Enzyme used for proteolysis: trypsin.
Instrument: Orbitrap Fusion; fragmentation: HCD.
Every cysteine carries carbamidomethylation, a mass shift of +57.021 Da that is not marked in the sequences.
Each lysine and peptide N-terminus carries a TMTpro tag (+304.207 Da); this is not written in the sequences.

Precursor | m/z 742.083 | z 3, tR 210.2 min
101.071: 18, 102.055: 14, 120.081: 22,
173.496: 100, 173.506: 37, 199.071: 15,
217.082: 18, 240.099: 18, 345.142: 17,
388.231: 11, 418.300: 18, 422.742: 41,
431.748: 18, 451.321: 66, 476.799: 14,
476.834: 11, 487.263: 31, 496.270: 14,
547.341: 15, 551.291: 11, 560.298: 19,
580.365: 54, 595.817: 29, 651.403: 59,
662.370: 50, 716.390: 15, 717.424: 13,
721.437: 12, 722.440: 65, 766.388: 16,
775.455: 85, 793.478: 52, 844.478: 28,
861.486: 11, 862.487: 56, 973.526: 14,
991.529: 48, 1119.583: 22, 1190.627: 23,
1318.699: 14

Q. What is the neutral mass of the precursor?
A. It is 2223.227 Da, since (m/z − 1.00728) × 3 gives that value.

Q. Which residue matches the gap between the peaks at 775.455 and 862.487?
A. Gap: 87.032 | Match: serine (S) | Residue mass: 87.032

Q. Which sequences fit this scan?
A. IEDLSQ[Deamidated]QAQLAAAEK
Conf.: 99%
Close rivals: none

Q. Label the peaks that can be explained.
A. 101.071 [imm. Q], 102.055 [imm. E], 199.071 [int SQ[Deamidated]-H2O], 217.082 [int SQ[Deamidated]], 345.142 [int SQ[Deamidated]Q], 418.300 [b1], 451.321 [y1], 547.341 [b2], 580.365 [y2], 651.403 [y3], 662.370 [b3], 716.390 [y11-H2O 2+], 722.440 [y4], 775.455 [b4], 793.478 [y5], 844.478 [b5-H2O], 862.487 [b5], 973.526 [b6-H2O], 991.529 [b6], 1119.583 [b7], 1190.627 [b8]

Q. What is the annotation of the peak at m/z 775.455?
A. At m/z 775.455 the ion is b4, which denotes the first 4 residues (IEDL), charge 1+.

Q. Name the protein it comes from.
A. Nascent polypeptide-associated complex subunit alpha (Naca, Q60817), residues 128 to 142.

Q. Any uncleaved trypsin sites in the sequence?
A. Missed sites: 0.